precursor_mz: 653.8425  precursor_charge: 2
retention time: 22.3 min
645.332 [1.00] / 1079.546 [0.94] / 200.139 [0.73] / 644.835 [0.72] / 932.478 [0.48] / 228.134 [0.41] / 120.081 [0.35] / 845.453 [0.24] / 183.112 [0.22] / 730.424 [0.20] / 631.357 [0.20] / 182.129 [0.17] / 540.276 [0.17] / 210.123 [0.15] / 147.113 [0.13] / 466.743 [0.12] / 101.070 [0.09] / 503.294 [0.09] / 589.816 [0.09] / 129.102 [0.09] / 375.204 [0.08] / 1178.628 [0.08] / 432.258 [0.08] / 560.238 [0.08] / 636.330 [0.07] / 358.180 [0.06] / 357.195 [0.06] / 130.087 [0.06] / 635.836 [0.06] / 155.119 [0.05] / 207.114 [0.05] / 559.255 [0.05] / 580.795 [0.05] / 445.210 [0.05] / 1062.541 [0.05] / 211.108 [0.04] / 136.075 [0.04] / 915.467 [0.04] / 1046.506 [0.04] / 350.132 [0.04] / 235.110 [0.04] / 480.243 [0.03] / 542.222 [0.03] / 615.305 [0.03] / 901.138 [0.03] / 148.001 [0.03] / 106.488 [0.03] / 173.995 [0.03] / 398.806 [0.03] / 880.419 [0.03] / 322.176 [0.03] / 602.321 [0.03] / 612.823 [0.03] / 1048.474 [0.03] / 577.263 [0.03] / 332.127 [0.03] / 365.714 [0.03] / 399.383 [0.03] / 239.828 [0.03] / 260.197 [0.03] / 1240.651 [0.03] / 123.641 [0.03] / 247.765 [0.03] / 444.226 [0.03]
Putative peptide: QVFSDVQAREK
How sure: very high
Alternative assignments: none
Calculated mass: 1305.6677 Da | Explained intensity: 86% | Bonds covered: 9 of 10 | Source protein: Dystrophin (DMD, P11532) | Protein's organism: Homo sapiens | Residues the ladder does not order: R9-E10
Matched peaks: [(101.070, "a1"), (120.081, "imm F"), (129.102, "y1-H2O"), (130.087, "y1-NH3"), (147.113, "y1"), (200.139, "a2"), (207.114, "FS-CO internal"), (210.123, "b2-H2O"), (211.108, "b2-NH3"), (228.134, "b2"), (235.110, "FS internal"), (332.127, "FSD-H2O internal"), (350.132, "FSD internal"), (357.195, "b3-H2O"), (358.180, "b3-NH3"), (365.714, "y6++"), (375.204, "b3"), (432.258, "y3"), (444.226, "b4-H2O"), (445.210, "b4-NH3"), (466.743, "y8++"), (503.294, "y4"), (540.276, "y9++"), (559.255, "b5-H2O"), (560.238, "b5-NH3"), (577.263, "b5"), (580.795, "b10++"), (589.816, "y10++"), (631.357, "y5"), (644.835, "parent-H2O++"), (645.332, "parent-NH3++"), (730.424, "y6"), (845.453, "y7"), (915.467, "y8-NH3"), (932.478, "y8"), (1062.541, "y9-NH3"), (1079.546, "y9"), (1178.628, "y10")]

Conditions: Sample source (organism): Homo sapiens. Peptides were generated by digestion with trypsin. Fragmentation: HCD.